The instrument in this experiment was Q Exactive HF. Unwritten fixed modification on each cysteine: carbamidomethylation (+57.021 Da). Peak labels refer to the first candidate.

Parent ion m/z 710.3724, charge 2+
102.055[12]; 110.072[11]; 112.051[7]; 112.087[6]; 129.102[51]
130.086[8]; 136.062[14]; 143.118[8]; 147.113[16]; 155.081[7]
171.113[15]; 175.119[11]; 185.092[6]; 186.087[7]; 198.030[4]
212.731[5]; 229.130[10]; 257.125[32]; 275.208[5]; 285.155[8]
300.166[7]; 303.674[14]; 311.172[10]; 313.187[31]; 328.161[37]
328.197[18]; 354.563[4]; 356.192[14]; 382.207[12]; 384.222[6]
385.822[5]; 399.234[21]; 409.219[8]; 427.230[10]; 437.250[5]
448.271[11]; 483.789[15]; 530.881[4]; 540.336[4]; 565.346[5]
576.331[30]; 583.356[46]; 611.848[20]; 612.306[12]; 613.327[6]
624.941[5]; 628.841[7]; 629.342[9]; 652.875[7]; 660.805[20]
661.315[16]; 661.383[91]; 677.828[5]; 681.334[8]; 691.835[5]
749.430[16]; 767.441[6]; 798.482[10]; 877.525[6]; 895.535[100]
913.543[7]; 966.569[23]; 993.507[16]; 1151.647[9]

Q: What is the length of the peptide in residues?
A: Residue count: 15.

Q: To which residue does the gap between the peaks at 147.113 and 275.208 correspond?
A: With a residue mass of 128.095, lysine (K) matches the gap of 128.095.

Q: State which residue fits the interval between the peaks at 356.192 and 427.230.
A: A difference of 71.038 is observed; it matches alanine (A), residue mass 71.037.

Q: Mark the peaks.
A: 129.102 is y1-H2O, 130.086 is y1-NH3, 143.118 is a2, 147.113 is y1, 171.113 is b2, 185.092 is internal-PS, 186.087 is internal-AGG, 257.125 is internal-AGGA, 275.208 is y2, 285.155 is b4, 313.187 is internal-PSK, 328.197 is a5, 356.192 is b5, 384.222 is internal-APSK, 399.234 is a6, 409.219 is b6-H2O, 427.230 is b6, 448.271 is y9-H3PO4^2, 483.789 is y10-H3PO4^2, 576.331 is y13-H3PO4^2, 583.356 is y6-H3PO4, 611.848 is y14-H3PO4^2, 661.383 is parent-H3PO4^2, 681.334 is y6, 798.482 is y8-H3PO4, 895.535 is y9-H3PO4, 966.569 is y10-H3PO4, 993.507 is y9, 1151.647 is y13-H3PO4

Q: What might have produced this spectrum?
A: VAGGAAPSKPAS[Phospho]AKK
Match confidence: 0.98
Lower-ranked matches: none

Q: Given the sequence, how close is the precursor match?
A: m/z (calc) = 710.3714; error = +1.4 ppm.

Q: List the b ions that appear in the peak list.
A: b2, b4, b5 and b6.